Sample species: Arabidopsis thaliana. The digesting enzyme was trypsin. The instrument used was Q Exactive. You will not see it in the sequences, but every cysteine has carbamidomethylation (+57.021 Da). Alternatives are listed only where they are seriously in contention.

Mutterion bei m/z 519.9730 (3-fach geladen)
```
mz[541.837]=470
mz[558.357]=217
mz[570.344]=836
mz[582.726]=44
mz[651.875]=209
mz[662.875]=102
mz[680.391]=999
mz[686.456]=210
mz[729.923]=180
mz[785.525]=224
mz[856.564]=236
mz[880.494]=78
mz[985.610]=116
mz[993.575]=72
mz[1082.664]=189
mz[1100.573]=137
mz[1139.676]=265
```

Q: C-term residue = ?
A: Lysine, i.e. K.

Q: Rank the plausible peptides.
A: VVGYGPEAVKGQLIK
Confidence in the match: 99%

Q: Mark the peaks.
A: 558.357: y5; 686.456: y6; 785.525: y7; 856.564: y8; 985.610: y9; 1082.664: y10; 541.837: y10^2+; 1139.676: y11; 570.344: y11^2+; 651.875: y12^2+; 680.391: y13^2+; 729.923: y14^2+

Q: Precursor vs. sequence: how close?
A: That is an error of +2.9 ppm, since the calculated m/z is 519.9715.

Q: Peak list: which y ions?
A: y5, y6, y7, y8, y9, y10, y11, y12, y13 and y14.